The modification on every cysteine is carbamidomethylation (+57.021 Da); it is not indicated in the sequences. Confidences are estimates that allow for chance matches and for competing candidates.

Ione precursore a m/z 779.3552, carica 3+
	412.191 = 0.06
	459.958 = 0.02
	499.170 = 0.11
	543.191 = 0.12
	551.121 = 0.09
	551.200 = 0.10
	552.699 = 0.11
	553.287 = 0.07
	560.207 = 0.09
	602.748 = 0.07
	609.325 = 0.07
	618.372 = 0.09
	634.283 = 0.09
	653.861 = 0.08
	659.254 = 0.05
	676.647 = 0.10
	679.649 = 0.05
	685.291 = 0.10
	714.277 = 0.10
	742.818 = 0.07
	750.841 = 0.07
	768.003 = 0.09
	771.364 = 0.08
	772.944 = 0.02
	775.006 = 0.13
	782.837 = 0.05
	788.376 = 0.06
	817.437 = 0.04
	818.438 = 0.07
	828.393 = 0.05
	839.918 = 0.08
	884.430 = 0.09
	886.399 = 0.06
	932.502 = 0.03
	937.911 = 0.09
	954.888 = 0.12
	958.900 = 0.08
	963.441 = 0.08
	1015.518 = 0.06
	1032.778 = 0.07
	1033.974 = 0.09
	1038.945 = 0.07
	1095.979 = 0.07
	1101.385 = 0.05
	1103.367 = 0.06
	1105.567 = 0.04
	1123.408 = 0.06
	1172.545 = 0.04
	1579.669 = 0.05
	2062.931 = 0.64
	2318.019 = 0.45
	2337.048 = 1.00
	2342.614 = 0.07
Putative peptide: CLHCSNMESLATNAERDSIK (0.90)
PTMs: only the fixed ones
Error: +3.5 ppm
Source protein: Ribonuclease R (rnr, A0A1M5HMR3)
Position in protein: 610-629
Precursor neutral mass: 2335.044 Da
Order not fixed by the main ion series: C1-L2, C4-S5, N6-S9, L10-N13, A14-R16, D17-S18, I19-K20
Marked peaks: 2062.931: y18, 499.170: int. HCSN, 551.200: b9-H2O++, 560.207: b9++, 937.911: b16++, 839.918: y15++, 963.441: y17++, 818.438: y7, 609.325: y11++, 1038.945: b18++, 1015.518: y9-H2O, 1101.385: b9-H2O

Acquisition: Sample organism: Flavobacterium johnsoniae. The sample: medium: CYE medium. Enzymatic digestion was performed using trypsin. For these measurements the instrument was timsTOF Pro.